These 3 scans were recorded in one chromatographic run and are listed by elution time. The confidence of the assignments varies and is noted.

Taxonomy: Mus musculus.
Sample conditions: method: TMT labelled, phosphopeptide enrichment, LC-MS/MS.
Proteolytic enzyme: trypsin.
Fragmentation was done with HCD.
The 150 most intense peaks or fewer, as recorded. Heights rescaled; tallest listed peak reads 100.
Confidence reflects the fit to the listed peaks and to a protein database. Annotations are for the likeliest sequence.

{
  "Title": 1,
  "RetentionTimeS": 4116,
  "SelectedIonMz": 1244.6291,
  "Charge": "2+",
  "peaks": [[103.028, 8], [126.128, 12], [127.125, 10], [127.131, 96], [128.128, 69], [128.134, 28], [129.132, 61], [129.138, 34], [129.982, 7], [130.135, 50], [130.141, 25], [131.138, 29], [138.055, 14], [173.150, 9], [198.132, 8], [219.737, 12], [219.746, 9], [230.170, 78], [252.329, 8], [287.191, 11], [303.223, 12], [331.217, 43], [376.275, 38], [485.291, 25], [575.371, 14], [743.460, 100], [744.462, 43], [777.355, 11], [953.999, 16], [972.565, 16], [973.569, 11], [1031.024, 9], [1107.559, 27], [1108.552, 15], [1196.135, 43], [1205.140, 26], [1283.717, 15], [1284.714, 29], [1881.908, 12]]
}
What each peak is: y1 = 376.275, y3 = 575.371, y5 = 743.460, y7 = 972.565, y10 = 1283.717, b1 = 331.217, b3 = 485.291, b10-H3PO4 = 1107.559, a1 = 303.223, cleaved tag = 230.170, tag reporter = 126.128, tag reporter = 127.125, tag reporter = 127.131, tag reporter = 128.128, tag reporter = 128.134, tag reporter = 129.132, tag reporter = 129.138, tag reporter = 130.135, tag reporter = 130.141, tag reporter = 131.138, y5 iso1 = 744.462, y7 iso1 = 973.569
Top candidate: (+229.16)-TPGPPSSQGS(+79.97)PVDTQPAAQK(+229.16)
Conf.: medium
Alternative assignments: (+229.16)-TPGPPSS(+79.97)QGSPVDTQPAAQK(+229.16) (very low); (+229.16)-TPGPPS(+79.97)SQGSPVDTQPAAQK(+229.16) (very low)
These differ only in where the modification sits.
Protein match: Synaptojanin-1 (Synj1, Q8CHC4)

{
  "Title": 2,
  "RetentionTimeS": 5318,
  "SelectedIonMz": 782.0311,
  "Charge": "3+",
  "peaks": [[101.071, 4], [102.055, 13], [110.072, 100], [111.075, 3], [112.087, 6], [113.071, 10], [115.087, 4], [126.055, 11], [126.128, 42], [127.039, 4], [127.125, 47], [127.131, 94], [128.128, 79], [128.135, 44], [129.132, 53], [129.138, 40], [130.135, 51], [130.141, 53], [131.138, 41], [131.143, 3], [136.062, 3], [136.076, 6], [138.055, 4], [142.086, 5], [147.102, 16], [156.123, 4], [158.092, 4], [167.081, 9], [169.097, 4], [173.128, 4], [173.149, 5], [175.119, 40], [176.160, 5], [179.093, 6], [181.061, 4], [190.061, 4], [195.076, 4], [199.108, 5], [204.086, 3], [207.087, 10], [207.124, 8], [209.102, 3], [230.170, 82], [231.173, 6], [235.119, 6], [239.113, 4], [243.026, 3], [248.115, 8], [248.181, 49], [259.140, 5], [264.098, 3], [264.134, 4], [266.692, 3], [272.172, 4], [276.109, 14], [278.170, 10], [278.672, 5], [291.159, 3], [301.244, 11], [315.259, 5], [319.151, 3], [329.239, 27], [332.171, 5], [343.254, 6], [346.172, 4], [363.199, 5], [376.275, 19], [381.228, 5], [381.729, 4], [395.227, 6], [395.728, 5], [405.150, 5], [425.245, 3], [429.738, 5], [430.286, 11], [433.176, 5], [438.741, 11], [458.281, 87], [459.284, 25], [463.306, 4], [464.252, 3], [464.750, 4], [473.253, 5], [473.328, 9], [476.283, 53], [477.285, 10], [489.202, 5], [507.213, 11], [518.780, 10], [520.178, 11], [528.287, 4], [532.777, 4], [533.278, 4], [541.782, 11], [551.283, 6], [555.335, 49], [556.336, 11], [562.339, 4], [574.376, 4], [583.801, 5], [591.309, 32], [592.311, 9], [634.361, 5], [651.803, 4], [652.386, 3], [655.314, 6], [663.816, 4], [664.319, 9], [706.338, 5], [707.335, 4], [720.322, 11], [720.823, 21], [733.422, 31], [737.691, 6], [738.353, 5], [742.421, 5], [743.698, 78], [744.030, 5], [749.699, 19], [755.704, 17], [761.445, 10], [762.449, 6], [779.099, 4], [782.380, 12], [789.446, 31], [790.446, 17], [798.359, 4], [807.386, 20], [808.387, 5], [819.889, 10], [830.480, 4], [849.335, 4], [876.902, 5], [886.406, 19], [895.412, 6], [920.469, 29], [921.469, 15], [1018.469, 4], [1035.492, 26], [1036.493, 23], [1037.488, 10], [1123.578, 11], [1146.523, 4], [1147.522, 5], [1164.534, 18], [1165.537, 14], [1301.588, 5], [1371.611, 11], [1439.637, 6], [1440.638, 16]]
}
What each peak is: y1 = 175.119, y3 = 363.199, y4 = 476.283, y5 = 591.309, y6 = 706.338, y7 = 807.386, y8 = 920.469, y9 = 1035.492, y10 = 1164.534, y11 = 1301.588, b1 = 329.239, b2 = 458.281, b3 = 555.335, b4 = 652.386, b5 = 789.446, b5 2+ = 395.227, y1-NH3 = 158.092, y2-NH3 = 259.140, y3-NH3 = 346.172, y9-NH3 = 1018.469, y10-H2O = 1146.523, y10-NH3 = 1147.522, y12-NH3 = 1371.611, b6-H3PO4 2+ = 429.738, b7-H3PO4 2+ = 473.253, b8-H3PO4 2+ = 541.782, b10-H3PO4 2+ = 663.816, a1 = 301.244, a2 = 430.286, int PH-CO = 207.124, int PH = 235.119, int PPH = 332.171, Imm-E = 102.055, Imm-H = 110.072, Imm-R-NH3 = 112.087, cleaved tag = 230.170, tag reporter = 126.128, tag reporter = 127.125, tag reporter = 127.131, tag reporter = 128.128, tag reporter = 128.135, tag reporter = 129.132, tag reporter = 129.138, tag reporter = 130.135, tag reporter = 130.141, tag reporter = 131.138, tag reporter = 131.143, Imm-H iso1 = 111.075, cleaved tag iso1 = 231.173, b5 2+ iso1 = 395.728, b2 iso1 = 459.284, y4 iso1 = 477.285, b3 iso1 = 556.336, y5 iso1 = 592.311, y6 iso1 = 707.335, b5 iso1 = 790.446, y7 iso1 = 808.387, y8 iso1 = 921.469, y9 iso1 = 1036.493, y9 iso2 = 1037.488, y10 iso1 = 1165.537
Top candidate: (+229.16)-VEPPHS(+79.97)SHEDLTDDLSTR
Conf.: fairly high
Alternative assignments: (+229.16)-VEPPHSS(+79.97)HEDLTDDLSTR (very low)
These differ only in where the modification sits.
Modifications: a TMT 6/10/11-plex tag on the N-terminus and phosphorylation on S6 | Protein match: Transmembrane protein 94 (Tmem94, Q7TSH8)

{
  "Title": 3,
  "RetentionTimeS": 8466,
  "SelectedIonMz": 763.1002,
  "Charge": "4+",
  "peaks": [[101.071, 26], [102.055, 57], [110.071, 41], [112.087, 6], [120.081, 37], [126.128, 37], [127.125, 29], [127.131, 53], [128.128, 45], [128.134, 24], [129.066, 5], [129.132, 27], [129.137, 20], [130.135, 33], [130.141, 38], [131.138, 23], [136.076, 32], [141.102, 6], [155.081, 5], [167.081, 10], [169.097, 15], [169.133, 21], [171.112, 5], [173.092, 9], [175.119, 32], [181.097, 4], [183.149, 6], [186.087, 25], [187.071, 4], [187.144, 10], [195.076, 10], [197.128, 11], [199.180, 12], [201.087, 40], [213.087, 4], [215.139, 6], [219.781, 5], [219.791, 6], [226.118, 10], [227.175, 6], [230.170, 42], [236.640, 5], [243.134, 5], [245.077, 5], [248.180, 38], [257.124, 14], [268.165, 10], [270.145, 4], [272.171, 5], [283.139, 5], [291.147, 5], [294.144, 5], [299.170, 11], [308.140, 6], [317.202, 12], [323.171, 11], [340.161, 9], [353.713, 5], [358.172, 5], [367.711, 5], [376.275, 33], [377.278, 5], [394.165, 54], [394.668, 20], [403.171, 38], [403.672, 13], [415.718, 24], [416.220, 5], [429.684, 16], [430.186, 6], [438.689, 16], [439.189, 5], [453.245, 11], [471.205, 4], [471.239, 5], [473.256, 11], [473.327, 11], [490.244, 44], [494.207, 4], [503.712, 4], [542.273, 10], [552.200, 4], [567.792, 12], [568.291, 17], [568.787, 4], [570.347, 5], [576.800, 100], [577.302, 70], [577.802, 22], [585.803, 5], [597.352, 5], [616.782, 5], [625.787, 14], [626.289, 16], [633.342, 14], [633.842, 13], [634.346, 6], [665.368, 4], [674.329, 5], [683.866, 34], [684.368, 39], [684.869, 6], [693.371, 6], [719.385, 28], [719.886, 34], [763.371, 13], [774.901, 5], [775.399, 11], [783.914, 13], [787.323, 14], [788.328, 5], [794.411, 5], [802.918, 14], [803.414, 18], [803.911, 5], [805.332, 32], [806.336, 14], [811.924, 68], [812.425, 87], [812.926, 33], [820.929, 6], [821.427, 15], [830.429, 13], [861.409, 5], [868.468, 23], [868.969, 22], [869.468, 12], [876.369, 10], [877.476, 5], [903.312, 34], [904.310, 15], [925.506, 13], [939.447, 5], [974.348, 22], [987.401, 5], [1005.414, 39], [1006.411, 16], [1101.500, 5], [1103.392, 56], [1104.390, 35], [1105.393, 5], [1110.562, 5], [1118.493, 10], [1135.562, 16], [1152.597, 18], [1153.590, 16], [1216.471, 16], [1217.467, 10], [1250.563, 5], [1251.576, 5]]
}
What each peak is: y1 = 175.119, y4 = 490.244, y7 = 830.429, y7 2+ = 415.718, y11 = 1250.563, y11 2+ = 625.787, b1 = 317.202, b6 = 903.312, b7 = 974.348, b8 = 1103.392, b9 = 1216.471, y7-H2O = 812.425, y11-H3PO4 = 1152.597, y11-H3PO4 2+ = 576.800, y11-H2O 2+ = 616.782, y12-H3PO4 2+ = 633.342, y13-H3PO4 2+ = 683.866, y14-H3PO4 2+ = 719.385, y16-H3PO4 2+ = 811.924, y17-H3PO4 2+ = 868.468, b3-H3PO4 = 473.256, b6-H3PO4 = 805.332, b7-H3PO4 = 876.369, b8-H3PO4 = 1005.414, b9-H3PO4 = 1118.493, int AT-H2O = 155.081, int PV-CO = 169.133, int LG = 171.112, int AT = 173.092, int GQ = 186.087, int DA = 187.071, int TL-CO = 187.144, int PV = 197.128, int LL-CO = 199.180, int AE = 201.087, int TL = 215.139, int LL = 227.175, int EL = 243.134, int GQA = 257.124, int LGQ = 299.170, int GQAT = 358.172, Imm-Q = 101.071, Imm-E = 102.055, Imm-R-NH3 = 112.087, cleaved tag = 230.170, tag reporter = 126.128, tag reporter = 127.125, tag reporter = 127.131, tag reporter = 128.128, tag reporter = 128.134, tag reporter = 129.132, tag reporter = 129.137, tag reporter = 130.135, tag reporter = 130.141, tag reporter = 131.138, y7 2+ iso1 = 416.220, y11-H3PO4 2+ iso1 = 577.302, y11-H3PO4 2+ iso2 = 577.802, y11 2+ iso1 = 626.289, y12-H3PO4 2+ iso1 = 633.842, y12-H3PO4 2+ iso2 = 634.346, y13-H3PO4 2+ iso1 = 684.368, y13-H3PO4 2+ iso2 = 684.869, y14-H3PO4 2+ iso1 = 719.886, b6-H3PO4 iso1 = 806.336, y17-H3PO4 2+ iso1 = 868.969, y17-H3PO4 2+ iso2 = 869.468, b6 iso1 = 904.310, b8-H3PO4 iso1 = 1006.411, b8 iso1 = 1104.390, b8 iso2 = 1105.393, y11-H3PO4 iso1 = 1153.590, b9 iso1 = 1217.467, y11 iso1 = 1251.576
Top candidate: (+229.16)-SSS(+79.97)C(+57.02)GDAELLGQATLPVGS(+79.97)PSRPMSR
Conf.: low
Alternative assignments: (+229.16)-SS(+79.97)SC(+57.02)GDAELLGQATLPVGS(+79.97)PSRPMSR (low); (+229.16)-S(+79.97)SSC(+57.02)GDAELLGQATLPVGS(+79.97)PSRPMSR (very low)
These differ only in where the modification sits.
Protein match: Phospholipid transfer protein C2CD2L (C2cd2l, Q80X80)